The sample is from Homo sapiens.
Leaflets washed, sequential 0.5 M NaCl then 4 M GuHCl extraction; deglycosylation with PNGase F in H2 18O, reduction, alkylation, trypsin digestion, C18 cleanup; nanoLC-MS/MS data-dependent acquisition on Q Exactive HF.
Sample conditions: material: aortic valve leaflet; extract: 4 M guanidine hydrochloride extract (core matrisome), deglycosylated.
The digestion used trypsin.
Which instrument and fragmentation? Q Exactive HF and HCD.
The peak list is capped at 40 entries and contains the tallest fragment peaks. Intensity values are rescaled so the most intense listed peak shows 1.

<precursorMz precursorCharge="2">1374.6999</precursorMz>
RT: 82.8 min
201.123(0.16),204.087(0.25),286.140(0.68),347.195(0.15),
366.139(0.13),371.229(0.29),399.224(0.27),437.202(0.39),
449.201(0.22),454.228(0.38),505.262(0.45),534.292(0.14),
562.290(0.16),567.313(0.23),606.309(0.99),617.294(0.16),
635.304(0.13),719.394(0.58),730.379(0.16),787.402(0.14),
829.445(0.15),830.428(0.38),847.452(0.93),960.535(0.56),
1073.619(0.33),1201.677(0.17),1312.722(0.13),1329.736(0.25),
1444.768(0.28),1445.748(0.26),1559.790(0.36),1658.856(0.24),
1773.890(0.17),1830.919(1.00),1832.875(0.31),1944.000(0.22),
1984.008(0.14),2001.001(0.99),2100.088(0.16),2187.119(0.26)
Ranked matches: {"GIDIYSVGIGDVDDQQLIQITGTAEK": "firm, 99%"}
PTMs: none
Chemical formula: C119H194N30O44
Precursor mass error: -0.5 ppm
Share of listed intensity explained: 79%
Cleavages seen: 20 of 25
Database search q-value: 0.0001
Protein: Collagen alpha-6(VI) chain (COL6A6, A6NMZ7)
Species: Homo sapiens
Measured neutral mass: 2747.385 Da
Fragment matches:
347.20 y_3
505.26 y_5
606.31 y_6
719.39 y_7
847.45 y_8
960.54 y_9
1073.62 y_10
1201.68 y_11
1329.74 y_12
1444.77 y_13
1559.79 y_14
1658.86 y_15
1773.89 y_16
1830.92 y_17
1944.00 y_18
2001.00 y_19
2100.09 y_20
2187.12 y_21
286.14 b_3
399.22 b_4
562.29 b_5
829.45 y_8-H2O
830.43 y_8-NH3
1312.72 y_12-NH3
730.38 b_7-H2O
787.40 b_8-H2O
371.23 a_4
534.29 a_5